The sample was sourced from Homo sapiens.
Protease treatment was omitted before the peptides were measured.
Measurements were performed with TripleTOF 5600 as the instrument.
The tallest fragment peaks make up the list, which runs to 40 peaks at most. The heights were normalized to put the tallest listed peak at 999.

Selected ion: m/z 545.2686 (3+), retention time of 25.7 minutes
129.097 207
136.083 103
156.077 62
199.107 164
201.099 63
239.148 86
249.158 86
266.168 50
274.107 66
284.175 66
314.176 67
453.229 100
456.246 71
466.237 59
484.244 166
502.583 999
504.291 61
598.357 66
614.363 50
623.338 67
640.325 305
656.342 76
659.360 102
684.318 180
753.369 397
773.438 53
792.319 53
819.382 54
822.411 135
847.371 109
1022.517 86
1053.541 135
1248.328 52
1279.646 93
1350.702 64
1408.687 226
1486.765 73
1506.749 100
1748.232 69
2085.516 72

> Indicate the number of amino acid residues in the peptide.
A total of 15 residues.

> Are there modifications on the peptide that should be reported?
No, none.

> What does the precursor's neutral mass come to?
The m/z less the proton mass (1.00728), all multiplied by 3, is 1632.784 Da.

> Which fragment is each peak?
y1 +H (156.077); y2 +K (284.175); y5 +LFD (659.360); y6 +Y (822.411); y8 +AE (1022.517); y11 +SGL (1279.646); y11(2+) (640.325); y12 +E (1408.687); y13(2+) +P (753.369); y13(3+) (502.583); internal-ESG (274.107); internal-LAE (314.176); internal-PESGL (484.244)

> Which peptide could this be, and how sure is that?
GAPESGLAEYLFDKH
Confidence: very strong, 99%